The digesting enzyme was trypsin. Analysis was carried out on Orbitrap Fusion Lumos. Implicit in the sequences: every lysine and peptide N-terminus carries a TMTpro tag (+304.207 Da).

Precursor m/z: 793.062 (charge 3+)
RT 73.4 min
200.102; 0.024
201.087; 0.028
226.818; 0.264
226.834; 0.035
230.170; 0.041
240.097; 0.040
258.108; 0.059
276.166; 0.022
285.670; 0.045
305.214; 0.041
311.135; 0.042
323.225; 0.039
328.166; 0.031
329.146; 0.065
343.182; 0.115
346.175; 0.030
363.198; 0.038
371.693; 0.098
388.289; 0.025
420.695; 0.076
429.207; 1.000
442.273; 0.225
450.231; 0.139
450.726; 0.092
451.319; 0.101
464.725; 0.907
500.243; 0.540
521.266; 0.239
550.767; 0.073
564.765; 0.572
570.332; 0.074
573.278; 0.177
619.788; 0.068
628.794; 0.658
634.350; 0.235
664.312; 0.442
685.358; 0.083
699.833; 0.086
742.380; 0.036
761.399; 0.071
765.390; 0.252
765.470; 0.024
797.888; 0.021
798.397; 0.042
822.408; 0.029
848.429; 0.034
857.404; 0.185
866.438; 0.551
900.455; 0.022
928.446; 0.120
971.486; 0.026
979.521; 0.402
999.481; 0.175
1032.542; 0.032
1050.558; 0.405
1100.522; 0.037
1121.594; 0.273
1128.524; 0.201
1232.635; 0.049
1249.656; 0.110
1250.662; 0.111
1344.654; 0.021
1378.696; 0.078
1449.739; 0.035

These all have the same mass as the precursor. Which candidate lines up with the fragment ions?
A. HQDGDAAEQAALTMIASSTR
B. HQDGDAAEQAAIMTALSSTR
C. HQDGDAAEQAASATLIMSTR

Answer: A, HQDGDAAEQAALTMIASSTR.

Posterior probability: 0.99
Peak annotations: 276.17 y2, 363.20 y3, 450.23 y4, 521.27 y5, 634.35 y6, 765.39 y7, 866.44 y8, 979.52 y9, 1050.56 y10, 1121.59 y11, 1249.66 y12, 1378.70 y13, 1449.74 y14, 442.27 b1, 570.33 b2, 285.67 b2²⁺, 685.36 b3, 343.18 b3²⁺, 742.38 b4, 371.69 b4²⁺, 857.40 b5, 429.21 b5²⁺, 928.45 b6, 464.73 b6²⁺, 999.48 b7, 500.24 b7²⁺, 1128.52 b8, 564.77 b8²⁺, 628.79 b9²⁺, 664.31 b10²⁺, 699.83 b11²⁺, 346.18 y3-NH3, 848.43 y8-H2O, 1032.54 y10-H2O, 1232.64 y12-NH3, 420.70 b5-NH3²⁺, 619.79 b9-H2O²⁺, 797.89 b13-H2O²⁺, 971.49 a7, 1100.52 a8, 200.10 internal QA, 201.09 internal AE, 240.10 internal EQ-H2O, 258.11 internal EQ, 311.14 internal AEQ-H2O, 329.15 internal AEQ, 305.21 whole tag, 1250.66 y12 iso1